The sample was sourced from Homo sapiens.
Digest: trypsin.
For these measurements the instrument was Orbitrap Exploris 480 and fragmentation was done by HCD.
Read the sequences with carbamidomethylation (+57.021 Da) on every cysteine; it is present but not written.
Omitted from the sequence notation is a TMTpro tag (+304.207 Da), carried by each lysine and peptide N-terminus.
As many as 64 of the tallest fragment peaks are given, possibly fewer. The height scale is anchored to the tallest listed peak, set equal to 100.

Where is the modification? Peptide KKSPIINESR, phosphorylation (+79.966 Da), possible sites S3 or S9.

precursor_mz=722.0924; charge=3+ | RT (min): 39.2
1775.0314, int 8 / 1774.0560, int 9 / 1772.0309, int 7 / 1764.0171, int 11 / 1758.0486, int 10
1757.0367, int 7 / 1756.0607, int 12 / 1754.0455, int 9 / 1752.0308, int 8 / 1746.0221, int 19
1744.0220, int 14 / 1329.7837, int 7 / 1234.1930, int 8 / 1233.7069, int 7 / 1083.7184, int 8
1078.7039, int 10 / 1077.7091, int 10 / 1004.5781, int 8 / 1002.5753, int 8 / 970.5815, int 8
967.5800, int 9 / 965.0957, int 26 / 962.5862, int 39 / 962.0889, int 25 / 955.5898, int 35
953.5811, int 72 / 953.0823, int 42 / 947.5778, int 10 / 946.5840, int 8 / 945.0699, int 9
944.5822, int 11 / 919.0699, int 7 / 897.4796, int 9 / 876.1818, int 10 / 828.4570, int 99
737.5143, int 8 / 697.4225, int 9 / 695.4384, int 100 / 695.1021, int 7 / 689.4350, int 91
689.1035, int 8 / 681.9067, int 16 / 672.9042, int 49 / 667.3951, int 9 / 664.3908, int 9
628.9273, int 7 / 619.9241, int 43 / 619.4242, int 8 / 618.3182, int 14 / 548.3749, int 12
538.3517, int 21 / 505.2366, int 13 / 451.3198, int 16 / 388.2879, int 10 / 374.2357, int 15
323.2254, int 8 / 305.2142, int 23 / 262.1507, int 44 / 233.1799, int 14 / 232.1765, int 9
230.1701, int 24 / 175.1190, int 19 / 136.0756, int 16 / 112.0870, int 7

So it is S3: KKS(ph)PIINESR. Checked against y2 at 262.1507, y5 at 618.3182 and y7 at 828.4570: S3 fits, no fit for S9.

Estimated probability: 0.99
Fragment annotation: 175.1190 -> y1, 262.1507 -> y2, 505.2366 -> y4, 618.3182 -> y5, 828.4570 -> y7, 737.5143 -> b1, 897.4796 -> y8-H3PO4, 1329.7837 -> y9-H3PO4, 619.9241 -> b3-H3PO4++, 1756.0607 -> b7-H2O, 946.5840 -> b9-H3PO4++, 689.4350 -> prec-H3PO4+++, 112.0870 -> R-NH3 immonium, 305.2142 -> whole tag